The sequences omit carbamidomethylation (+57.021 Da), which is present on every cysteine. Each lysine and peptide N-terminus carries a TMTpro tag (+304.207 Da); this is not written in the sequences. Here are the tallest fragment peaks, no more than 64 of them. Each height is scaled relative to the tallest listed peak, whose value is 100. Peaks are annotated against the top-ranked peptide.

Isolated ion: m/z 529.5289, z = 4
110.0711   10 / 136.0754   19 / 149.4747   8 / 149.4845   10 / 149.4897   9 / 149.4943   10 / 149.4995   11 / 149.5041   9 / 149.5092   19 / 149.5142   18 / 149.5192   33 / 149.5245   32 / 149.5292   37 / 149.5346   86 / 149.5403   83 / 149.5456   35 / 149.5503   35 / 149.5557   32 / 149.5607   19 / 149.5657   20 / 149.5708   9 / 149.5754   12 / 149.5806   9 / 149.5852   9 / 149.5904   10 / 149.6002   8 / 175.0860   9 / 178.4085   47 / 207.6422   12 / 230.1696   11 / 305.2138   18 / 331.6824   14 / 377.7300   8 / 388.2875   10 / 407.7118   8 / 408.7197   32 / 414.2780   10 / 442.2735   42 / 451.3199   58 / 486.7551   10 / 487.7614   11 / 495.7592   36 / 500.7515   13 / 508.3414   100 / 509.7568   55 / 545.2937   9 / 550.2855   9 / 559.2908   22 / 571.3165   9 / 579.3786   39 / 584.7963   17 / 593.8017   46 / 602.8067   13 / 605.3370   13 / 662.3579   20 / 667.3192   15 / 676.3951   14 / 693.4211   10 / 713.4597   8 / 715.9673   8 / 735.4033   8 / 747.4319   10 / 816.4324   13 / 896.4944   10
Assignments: 451.3199 y(1) +K | 508.3414 y(2) +G | 579.3786 y(3) +A | 693.4211 y(4) +N | 442.2735 b(1) +H | 605.3370 b(2) +Y | 662.3579 b(3) +G | 331.6824 b(3)^2 | 816.4324 b(5) +PG | 408.7197 b(5)^2 | 509.7568 b(6)^2 +W[+15.9949] | 559.2908 b(7)^2 +V | 602.8067 b(8)^2 +S | 676.3951 y(4)-NH3 | 747.4319 y(5)-NH3 | 500.7515 b(6)-H2O^2 | 550.2855 b(7)-H2O^2 | 593.8017 b(8)-H2O^2 | 667.3192 b(9)-H2O^2 | 414.2780 a(1) | 110.0711 imm. H | 136.0754 imm. Y | 305.2138 intact tag
Top hit: HYGPGW[+15.9949]VSM[+15.9949]ANAGK
P(correct): 0.90
Molecular formula: C82[13C]14H145N21[15N]4O26S; Monoisotopic mass: 2114.0864 Da; Intensity explained: 43%; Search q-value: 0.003; Species: Homo sapiens; Residues the ladder does not order: P4-G5, M9-A10

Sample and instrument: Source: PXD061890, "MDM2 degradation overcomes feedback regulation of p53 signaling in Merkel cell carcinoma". In terms of species, the sample is from Homo sapiens. Protein cleavage by trypsin. MS/MS on Orbitrap Fusion Lumos, fragmentation by HCD.